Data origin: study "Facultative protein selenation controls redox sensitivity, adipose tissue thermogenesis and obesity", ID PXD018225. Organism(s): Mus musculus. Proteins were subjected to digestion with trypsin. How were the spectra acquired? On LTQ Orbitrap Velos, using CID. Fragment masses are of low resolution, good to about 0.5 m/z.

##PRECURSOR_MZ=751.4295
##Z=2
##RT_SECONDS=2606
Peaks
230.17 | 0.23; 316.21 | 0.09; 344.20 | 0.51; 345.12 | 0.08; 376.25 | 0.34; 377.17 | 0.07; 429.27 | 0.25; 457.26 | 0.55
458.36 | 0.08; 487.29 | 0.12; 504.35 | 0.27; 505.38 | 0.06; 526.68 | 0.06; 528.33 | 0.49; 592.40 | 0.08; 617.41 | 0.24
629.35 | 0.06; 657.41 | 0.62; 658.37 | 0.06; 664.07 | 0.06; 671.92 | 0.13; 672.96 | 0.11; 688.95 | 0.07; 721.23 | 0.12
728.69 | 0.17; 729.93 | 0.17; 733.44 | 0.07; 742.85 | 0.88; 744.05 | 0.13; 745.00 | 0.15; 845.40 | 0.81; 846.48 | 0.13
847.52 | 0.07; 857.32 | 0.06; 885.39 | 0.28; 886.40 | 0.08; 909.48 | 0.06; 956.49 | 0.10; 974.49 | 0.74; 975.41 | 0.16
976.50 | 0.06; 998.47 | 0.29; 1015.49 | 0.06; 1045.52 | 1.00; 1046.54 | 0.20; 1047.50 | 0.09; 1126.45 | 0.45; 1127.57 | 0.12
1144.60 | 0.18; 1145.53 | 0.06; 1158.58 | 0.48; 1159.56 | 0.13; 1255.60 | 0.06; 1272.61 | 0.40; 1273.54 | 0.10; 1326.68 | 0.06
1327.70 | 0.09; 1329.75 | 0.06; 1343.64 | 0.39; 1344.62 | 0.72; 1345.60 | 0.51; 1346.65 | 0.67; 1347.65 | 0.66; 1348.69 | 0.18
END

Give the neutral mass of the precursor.
1500.844 Da, found by subtracting 1.00728 from the m/z and multiplying the difference by 2.

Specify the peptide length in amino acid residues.
A total of 8 residues.

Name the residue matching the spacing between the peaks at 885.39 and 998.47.
Delta = 113.08; match: leucine or isoleucine (L/I) (residue mass 113.08).

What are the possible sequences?
[+229.1629]-NLAEC[+125.0477]LQK[+229.1629]
Reliability: very strong

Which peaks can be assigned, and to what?
a1 at 316.21, b1 at 344.20, y1 at 376.25, y1 M+1 at 377.17, a2 at 429.27, b2 at 457.26, b2 M+1 at 458.36, y2-17 at 487.29, y2 at 504.35, y2 M+1 at 505.38, b3 at 528.33, y3 at 617.41, a4 at 629.35, b4 at 657.41, b4 M+1 at 658.37, precursor-18(2+) at 742.85, y4 at 845.40, y4 M+1 at 846.48, a5 at 857.32, b5 at 885.39, b5 M+1 at 886.40, y5-18 at 956.49, y5 at 974.49, y5 M+1 at 975.41, b6 at 998.47, y6 at 1045.52, y6 M+1 at 1046.54, b7 at 1126.45, b7 M+1 at 1127.57, y7 at 1158.58, y7 M+1 at 1159.56

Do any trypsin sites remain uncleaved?
Zero missed sites.

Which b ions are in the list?
b1, b2, b3, b4, b5, b6 and b7.

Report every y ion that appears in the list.
y1, y2, y3, y4, y5, y6 and y7.

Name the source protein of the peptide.
Large ribosomal subunit protein mL62 (Mrpl58, Q8R035), residues 146 to 153.